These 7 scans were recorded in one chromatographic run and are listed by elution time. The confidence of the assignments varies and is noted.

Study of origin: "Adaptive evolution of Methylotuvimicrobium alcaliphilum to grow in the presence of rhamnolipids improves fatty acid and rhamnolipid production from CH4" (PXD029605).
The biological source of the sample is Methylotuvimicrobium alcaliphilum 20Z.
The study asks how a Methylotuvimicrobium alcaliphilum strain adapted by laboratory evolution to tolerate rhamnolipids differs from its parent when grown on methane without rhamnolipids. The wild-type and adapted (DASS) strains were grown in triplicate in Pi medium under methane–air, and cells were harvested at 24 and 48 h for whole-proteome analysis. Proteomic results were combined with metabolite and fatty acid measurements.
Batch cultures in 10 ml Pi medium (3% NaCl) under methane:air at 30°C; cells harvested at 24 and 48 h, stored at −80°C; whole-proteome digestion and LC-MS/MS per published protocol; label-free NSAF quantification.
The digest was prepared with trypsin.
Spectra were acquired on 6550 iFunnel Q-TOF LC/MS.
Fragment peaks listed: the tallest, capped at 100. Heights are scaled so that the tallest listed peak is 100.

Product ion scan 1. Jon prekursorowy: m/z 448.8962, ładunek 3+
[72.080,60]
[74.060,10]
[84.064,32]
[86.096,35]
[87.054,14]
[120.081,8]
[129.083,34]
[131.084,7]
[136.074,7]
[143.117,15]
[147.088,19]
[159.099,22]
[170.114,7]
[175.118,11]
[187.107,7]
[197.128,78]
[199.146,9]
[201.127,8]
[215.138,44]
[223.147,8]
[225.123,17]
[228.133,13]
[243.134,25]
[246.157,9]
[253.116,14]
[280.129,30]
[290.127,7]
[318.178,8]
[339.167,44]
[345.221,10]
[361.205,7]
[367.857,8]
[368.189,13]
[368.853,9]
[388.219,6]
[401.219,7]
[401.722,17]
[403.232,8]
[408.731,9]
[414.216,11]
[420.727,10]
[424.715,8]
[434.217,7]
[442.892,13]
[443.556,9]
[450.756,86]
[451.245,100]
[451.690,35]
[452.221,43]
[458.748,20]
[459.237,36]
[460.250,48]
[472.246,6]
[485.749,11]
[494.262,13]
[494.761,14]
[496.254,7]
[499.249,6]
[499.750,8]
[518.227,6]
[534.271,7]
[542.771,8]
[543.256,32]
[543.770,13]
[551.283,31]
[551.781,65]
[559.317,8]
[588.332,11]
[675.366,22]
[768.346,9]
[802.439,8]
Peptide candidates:
  EINAN(+0.98)DKVDVAR [0.80]
  EIN(+0.98)ANDKVDVAR [0.10]
  EINANDKVDVAR isolated at M+1 [0.05]
Observed mass: 1343.667 Da
Assignments (top candidate): 72.080: immonium V, 86.096: immonium L/I, 87.054: immonium N, 175.118: y1, 215.138: a2, 225.123: b2-H2O, 243.134: b2, 246.157: y2, 339.167: b3-H2O, 345.221: y3, 368.189: y10³⁺, 401.722: y7²⁺, 434.217: b8-H2O²⁺, 442.892: parent-H2O³⁺, 459.237: y8²⁺, 460.250: y4, 485.749: y9-H2O²⁺, 494.761: y9²⁺, 542.771: y10-H2O²⁺, 543.256: y10-NH3²⁺, 551.781: y10²⁺, 559.317: y5, 768.346: b7-H2O, 802.439: y7

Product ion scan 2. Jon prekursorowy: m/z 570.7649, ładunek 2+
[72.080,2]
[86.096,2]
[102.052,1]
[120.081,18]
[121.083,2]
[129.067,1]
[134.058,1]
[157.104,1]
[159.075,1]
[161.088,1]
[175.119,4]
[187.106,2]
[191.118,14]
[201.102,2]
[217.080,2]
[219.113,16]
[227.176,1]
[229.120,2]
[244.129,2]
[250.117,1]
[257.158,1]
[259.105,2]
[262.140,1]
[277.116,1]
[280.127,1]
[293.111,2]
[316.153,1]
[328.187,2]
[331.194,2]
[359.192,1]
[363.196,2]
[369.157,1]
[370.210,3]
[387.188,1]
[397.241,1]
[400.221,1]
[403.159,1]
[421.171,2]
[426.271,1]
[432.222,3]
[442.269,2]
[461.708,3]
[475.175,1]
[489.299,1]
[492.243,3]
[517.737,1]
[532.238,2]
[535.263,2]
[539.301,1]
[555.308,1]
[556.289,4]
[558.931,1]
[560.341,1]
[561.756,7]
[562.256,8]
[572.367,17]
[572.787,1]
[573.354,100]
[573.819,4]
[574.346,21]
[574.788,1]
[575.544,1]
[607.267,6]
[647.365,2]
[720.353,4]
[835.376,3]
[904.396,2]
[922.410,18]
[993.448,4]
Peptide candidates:
  FASDLDESTR [0.99]
Share of listed intensity explained: 37% | Bond coverage: 8 of 9 | Observed mass: 1139.515 Da
Assignments: 86.096: immonium L/I, 120.081: immonium F, 121.083: immonium F+i, 175.119: y1, 191.118: a2, 201.102: b2-H2O, 219.113: b2, 363.196: y3, 387.188: ASDL internal, 403.159: b4-H2O, 421.171: b4, 461.708: y8²⁺, 492.243: y4, 561.756: parent-H2O²⁺, 562.256: parent-H2O²⁺+i, 607.267: y5, 720.353: y6, 835.376: y7, 904.396: y8-H2O, 922.410: y8, 993.448: y9

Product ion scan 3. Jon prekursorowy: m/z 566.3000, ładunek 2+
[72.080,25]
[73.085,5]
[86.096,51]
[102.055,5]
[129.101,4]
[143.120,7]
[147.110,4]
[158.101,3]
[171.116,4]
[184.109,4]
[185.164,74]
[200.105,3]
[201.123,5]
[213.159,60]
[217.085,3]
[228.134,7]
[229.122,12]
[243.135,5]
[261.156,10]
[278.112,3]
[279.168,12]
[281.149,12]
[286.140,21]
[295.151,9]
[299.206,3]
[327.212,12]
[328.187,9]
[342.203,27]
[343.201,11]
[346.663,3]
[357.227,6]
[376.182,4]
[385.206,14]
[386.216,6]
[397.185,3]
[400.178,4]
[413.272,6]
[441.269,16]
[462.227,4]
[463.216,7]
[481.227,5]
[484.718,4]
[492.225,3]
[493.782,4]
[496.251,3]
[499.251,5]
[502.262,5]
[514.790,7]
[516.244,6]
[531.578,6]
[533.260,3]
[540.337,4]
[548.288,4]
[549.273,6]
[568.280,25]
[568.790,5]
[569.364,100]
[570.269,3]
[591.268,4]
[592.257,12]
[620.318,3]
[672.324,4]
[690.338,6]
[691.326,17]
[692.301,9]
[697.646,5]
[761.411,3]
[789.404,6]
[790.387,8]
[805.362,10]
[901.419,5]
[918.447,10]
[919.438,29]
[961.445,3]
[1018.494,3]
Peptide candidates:
  LVEVVESN(+0.98)NK [0.90]
  LVEVVESNN(+0.98)K [0.05]
Localization is not certain.
Share of listed intensity explained: 47% | Bond coverage: 9 of 9 | Observed mass: 1130.585 Da
Assignments (top candidate): 72.080: immonium V, 73.085: immonium V+i, 86.096: immonium L/I, 102.055: immonium E, 129.101: y1-H2O, 147.110: y1, 185.164: a2, 213.159: b2, 261.156: y2, 328.187: VEV internal, 342.203: b3, 376.182: y3, 413.272: a4, 441.269: b4, 463.216: y4, 540.337: b5, 592.257: y5, 691.326: y6, 790.387: y7, 901.419: y8-H2O, 919.438: y8, 1018.494: y9

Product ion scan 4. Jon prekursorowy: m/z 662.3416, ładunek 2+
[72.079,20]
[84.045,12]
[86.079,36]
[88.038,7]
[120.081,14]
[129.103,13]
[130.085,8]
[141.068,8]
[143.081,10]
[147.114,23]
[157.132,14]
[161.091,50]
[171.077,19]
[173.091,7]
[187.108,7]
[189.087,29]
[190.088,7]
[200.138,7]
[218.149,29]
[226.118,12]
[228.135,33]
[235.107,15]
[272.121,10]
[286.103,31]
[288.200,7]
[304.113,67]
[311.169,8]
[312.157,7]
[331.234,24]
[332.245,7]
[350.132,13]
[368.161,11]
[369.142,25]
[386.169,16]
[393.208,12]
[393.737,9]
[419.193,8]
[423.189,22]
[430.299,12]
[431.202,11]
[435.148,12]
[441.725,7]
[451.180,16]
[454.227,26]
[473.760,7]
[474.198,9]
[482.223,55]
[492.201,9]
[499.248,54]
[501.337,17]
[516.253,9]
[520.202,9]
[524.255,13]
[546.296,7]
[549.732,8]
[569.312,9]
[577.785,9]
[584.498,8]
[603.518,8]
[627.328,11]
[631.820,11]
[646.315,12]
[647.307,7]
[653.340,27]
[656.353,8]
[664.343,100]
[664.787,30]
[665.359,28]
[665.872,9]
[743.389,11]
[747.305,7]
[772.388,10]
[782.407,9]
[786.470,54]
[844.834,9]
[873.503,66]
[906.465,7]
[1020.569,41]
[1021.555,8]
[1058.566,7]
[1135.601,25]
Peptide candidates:
  STDFSN(+0.98)GLAVIAK [0.90]
Share of listed intensity explained: 45% | Bond coverage: 9 of 12 | Observed mass: 1322.669 Da
Assignments: 72.079: immonium V, 120.081: immonium F, 129.103: y1-H2O, 130.085: y1-NH3, 147.114: y1, 161.091: a2, 171.077: b2-H2O, 189.087: b2, 200.138: y2-H2O, 218.149: y2, 235.107: FS internal, 286.103: b3-H2O, 304.113: b3, 331.234: y3, 350.132: DFS internal, 393.737: y8²⁺, 423.189: a4, 430.299: y4, 451.180: b4, 501.337: y5, 520.202: b5-H2O, 653.340: parent-H2O²⁺, 786.470: y8, 873.503: y9, 1020.569: y10, 1135.601: y11

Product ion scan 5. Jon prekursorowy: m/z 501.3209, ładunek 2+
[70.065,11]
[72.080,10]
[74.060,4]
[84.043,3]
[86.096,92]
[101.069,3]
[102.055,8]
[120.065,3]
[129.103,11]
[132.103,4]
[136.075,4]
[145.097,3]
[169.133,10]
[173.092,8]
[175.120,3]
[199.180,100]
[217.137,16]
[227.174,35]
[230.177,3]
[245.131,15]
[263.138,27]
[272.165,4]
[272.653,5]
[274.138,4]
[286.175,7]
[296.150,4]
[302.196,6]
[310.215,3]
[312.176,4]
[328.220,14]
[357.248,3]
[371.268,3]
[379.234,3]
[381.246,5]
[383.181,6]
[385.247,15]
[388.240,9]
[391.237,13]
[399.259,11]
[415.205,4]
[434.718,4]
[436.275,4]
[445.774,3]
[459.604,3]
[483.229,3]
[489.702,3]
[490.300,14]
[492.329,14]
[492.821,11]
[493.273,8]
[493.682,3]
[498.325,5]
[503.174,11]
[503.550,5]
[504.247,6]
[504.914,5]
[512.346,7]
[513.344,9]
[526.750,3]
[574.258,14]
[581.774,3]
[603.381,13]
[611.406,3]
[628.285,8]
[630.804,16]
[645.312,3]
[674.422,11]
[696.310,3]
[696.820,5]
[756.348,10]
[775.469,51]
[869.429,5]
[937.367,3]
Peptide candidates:
  LITAIVKPF [0.99]
Share of listed intensity explained: 61% | Bond coverage: 6 of 8 | Observed mass: 1000.627 Da
Assignments: 70.065: immonium P, 72.080: immonium V, 74.060: immonium T, 86.096: immonium L/I, 145.097: TA-CO internal, 173.092: TA internal, 199.180: a2, 227.174: b2, 263.138: y2, 286.175: ITA internal, 302.196: y5²⁺, 310.215: b3-H2O, 328.220: b3, 379.234: y7-H2O²⁺, 381.246: b4-H2O, 388.240: y7²⁺, 391.237: y3, 399.259: b4, 436.275: y8-NH3²⁺, 490.300: y4, 512.346: b5, 603.381: y5, 611.406: b6, 674.422: y6, 775.469: y7

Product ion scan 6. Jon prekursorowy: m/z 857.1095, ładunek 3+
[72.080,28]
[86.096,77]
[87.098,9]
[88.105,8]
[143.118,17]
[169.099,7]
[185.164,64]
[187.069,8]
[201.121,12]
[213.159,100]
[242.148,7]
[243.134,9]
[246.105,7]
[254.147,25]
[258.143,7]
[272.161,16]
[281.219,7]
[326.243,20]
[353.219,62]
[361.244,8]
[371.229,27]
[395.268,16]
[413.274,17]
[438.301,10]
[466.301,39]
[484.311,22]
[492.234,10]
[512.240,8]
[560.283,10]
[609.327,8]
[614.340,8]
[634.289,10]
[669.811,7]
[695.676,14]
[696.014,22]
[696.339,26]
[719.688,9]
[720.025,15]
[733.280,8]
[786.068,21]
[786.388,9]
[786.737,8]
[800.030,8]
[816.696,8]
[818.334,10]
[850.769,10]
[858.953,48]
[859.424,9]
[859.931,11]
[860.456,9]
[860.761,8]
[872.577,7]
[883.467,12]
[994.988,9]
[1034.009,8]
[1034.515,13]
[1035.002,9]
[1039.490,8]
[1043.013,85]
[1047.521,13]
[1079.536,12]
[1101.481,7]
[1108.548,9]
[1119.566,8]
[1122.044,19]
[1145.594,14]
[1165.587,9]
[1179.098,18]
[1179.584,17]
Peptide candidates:
  VIISAPGGNDVDATIVYGVNHDTLK isolated at M+1 [0.90]
Share of listed intensity explained: 51% | Bond coverage: 7 of 24 | Observed mass: 2568.307 Da (M+1 peak)
Assignments: 72.080: immonium V, 86.096: immonium L/I, 87.098: immonium L/I+i, 185.164: a2, 187.069: DA internal, 201.121: IS internal, 213.159: b2, 254.147: ISA-H2O internal, 272.161: ISA internal, 326.243: b3, 361.244: y3, 395.268: b4-H2O, 413.274: b4, 466.301: b5-H2O, 484.311: b5, 850.769: parent-H2O³⁺, 883.467: y8, 1034.009: y20-H2O²⁺, 1034.515: y20-H2O²⁺+i, 1043.013: y20²⁺, 1122.044: y22²⁺, 1145.594: y10

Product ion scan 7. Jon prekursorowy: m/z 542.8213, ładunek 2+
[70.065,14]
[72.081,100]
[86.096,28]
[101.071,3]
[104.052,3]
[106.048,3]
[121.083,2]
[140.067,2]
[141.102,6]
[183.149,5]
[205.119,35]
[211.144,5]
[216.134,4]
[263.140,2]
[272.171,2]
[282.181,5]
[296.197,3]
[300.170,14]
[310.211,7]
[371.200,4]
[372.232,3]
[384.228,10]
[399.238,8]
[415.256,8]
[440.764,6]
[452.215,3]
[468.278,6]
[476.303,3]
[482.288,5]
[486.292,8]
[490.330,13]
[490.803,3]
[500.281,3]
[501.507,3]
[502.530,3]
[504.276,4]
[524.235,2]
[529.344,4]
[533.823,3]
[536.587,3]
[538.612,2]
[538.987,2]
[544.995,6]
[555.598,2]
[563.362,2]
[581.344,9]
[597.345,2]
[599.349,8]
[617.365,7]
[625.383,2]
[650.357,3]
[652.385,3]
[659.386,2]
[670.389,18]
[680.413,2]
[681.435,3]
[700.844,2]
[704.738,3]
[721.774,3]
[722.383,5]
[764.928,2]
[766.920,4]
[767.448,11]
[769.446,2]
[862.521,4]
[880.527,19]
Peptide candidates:
  LWVTVAPIVS [0.99]
Share of listed intensity explained: 68% | Bond coverage: 8 of 9 | Observed mass: 1083.628 Da
Assignments: 70.065: immonium P, 72.081: immonium V, 86.096: immonium L/I, 106.048: y1, 183.149: PI-CO internal, 205.119: y2, 211.144: PI internal, 272.171: a2, 282.181: API internal, 300.170: b2, 310.211: PIV internal, 399.238: b3, 415.256: y4, 468.278: y5-H2O, 486.292: y5, 500.281: b4, 533.823: parent-H2O²⁺, 581.344: b5-H2O, 599.349: b5, 652.385: b6-H2O, 670.389: b6, 767.448: b7, 862.521: b8-H2O, 880.527: b8